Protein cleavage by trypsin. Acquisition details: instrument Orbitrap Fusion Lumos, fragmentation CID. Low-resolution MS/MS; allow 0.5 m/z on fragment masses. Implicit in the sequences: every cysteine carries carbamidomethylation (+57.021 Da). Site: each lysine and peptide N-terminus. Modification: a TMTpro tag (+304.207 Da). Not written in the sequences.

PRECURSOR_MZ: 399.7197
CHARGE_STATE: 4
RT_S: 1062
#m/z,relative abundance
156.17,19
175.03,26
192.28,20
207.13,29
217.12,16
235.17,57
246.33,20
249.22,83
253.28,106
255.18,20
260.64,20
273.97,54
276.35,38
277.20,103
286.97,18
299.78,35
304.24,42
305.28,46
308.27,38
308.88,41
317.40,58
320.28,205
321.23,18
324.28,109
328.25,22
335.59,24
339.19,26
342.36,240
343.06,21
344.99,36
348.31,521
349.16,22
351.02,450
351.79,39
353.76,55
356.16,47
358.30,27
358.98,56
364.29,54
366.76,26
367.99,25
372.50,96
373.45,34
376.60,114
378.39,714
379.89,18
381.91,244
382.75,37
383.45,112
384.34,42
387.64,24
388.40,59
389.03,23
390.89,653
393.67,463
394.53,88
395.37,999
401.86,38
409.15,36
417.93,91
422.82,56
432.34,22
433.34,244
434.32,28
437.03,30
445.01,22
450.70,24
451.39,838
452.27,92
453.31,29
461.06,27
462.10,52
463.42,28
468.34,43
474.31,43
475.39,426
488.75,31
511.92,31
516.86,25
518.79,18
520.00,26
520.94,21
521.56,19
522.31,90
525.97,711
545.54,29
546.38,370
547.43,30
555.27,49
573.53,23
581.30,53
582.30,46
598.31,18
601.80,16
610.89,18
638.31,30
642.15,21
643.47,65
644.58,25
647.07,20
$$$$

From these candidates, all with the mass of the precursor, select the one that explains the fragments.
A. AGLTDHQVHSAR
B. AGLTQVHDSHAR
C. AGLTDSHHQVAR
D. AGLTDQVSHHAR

Option D. Counting the matched b and y ions gives 18 for A, 18 for B, 18 for C and 22 for D.

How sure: 0.99
Fragment annotation:
y2 246.33
a1 348.31
y9^3 351.02
b1 376.60
b5^2 381.91
y3 383.45
parent-18^4 395.37
y7^2 417.93
b2 433.34
b2 isotope 434.32
b10^3 451.39
y8^2 475.39
y9^2 525.97
b3 546.38
b3 isotope 547.43